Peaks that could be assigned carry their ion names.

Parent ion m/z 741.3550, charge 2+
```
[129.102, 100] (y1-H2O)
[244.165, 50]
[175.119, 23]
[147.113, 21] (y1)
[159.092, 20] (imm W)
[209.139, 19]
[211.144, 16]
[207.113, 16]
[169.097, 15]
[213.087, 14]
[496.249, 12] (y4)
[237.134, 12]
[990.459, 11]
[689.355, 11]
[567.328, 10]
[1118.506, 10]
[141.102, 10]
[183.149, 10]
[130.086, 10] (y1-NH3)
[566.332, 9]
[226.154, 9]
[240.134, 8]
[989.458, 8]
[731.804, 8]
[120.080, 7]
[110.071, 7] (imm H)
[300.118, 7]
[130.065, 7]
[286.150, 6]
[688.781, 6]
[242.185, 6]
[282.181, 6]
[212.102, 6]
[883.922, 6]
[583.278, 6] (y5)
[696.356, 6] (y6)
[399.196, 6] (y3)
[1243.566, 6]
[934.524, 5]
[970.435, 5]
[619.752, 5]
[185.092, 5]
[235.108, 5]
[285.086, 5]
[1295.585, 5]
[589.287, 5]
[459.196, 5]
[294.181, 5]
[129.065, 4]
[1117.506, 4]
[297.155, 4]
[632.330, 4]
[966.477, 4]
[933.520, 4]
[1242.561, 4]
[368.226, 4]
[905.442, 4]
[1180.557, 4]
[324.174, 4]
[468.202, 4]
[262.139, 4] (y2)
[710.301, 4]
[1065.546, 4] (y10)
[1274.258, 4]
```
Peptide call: WDN(deam)GAQIISPHDK
Estimated confidence: moderate, 75%
Could also be: WDNGAQ(deam)IISPHDK [very low, 15%]
Too few site-determining ions to place the modification firmly.
Taxon: Homo sapiens

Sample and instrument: Source species: Homo sapiens. Sample details: clinical group: histologically normal; time: adult; material: CD8+ T cells; extract: basic reversed-phase peptide fractionation; method: basic reversed-phase fractionation, LTQ Orbitrap Elite; fraction: 14. The method of fragmentation was HCD.